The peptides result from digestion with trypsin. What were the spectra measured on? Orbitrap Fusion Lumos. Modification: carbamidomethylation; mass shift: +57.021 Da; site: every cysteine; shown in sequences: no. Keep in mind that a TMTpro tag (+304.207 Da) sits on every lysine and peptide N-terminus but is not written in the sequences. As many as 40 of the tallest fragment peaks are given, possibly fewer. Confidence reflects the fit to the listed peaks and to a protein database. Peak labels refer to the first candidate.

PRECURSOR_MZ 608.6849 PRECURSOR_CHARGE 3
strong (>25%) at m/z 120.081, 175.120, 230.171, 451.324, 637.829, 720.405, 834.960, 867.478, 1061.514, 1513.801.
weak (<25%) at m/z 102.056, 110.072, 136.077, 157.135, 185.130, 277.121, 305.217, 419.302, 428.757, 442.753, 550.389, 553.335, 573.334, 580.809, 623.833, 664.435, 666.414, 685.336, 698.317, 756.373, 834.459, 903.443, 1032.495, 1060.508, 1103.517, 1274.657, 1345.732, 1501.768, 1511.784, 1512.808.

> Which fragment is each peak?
{"451.324": "y1", "550.389": "y2", "664.435": "y3", "442.753": "b4^2", "580.809": "b6^2", "1274.657": "b7", "637.829": "b7^2", "573.334": "b2-NH3", "720.405": "b3-NH3", "867.478": "b4-NH3", "102.056": "imm E", "120.081": "imm F", "305.217": "cleaved tag"}

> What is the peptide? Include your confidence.
REFFFENVK - very strong, 98%

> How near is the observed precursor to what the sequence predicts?
The theoretical m/z is 608.6815, which gives an error of +5.6 ppm.

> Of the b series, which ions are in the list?
b4, b6 and b7.

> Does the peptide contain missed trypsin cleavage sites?
Missed cleavage count: 1; located after R1.